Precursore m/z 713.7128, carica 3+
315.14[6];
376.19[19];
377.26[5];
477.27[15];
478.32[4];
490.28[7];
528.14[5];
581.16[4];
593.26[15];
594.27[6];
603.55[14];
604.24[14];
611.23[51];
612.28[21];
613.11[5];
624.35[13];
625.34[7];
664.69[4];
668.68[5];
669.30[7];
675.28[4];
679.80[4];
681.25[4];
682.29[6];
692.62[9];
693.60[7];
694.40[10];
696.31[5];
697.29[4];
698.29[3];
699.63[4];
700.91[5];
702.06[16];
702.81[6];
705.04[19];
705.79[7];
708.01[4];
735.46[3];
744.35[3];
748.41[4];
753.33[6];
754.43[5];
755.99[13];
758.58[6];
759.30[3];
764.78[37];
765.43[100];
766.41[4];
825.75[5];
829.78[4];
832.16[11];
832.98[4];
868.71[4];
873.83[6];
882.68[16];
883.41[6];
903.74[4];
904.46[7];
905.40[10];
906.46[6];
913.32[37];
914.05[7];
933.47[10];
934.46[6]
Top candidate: ATAAPAGAPPQPQDLEFTK(+229.16) (strong, 90%)
Mods: a TMT 6/10/11-plex tag on K19 | Precursor error: -2.1 ppm | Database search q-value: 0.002 | Source protein: Cytochrome b-c1 complex subunit 2, mitochondrial (UQCRC2, P22695) | Location: 24-42 | Species: Homo sapiens | Measured neutral mass: 2138.117 Da
What each peak is:
611.23 b(8)
764.78 y(11)(2+)
913.32 y(15)(2+)
612.28 b(8) 13C
376.19 y(1)
882.68 b(18)(2+)
593.26 b(8)-H2O
477.27 y(2)
604.24 y(8)(2+)
624.35 y(3)
755.99 y(11)-H2O(2+)
832.16 b(17)(2+)
933.47 b(11)
625.34 y(3) 13C
753.33 y(4)
594.27 b(8)-H2O 13C
315.14 b(4)
934.46 b(11) 13C
478.32 y(2) 13C

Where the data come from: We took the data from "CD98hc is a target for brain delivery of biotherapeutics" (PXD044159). This sample is of Homo sapiens origin. Cleaved with trypsin. Fragmentation by CID; spectra measured on Orbitrap Fusion. Fragments were measured at unit resolution, so match them within 0.5 m/z.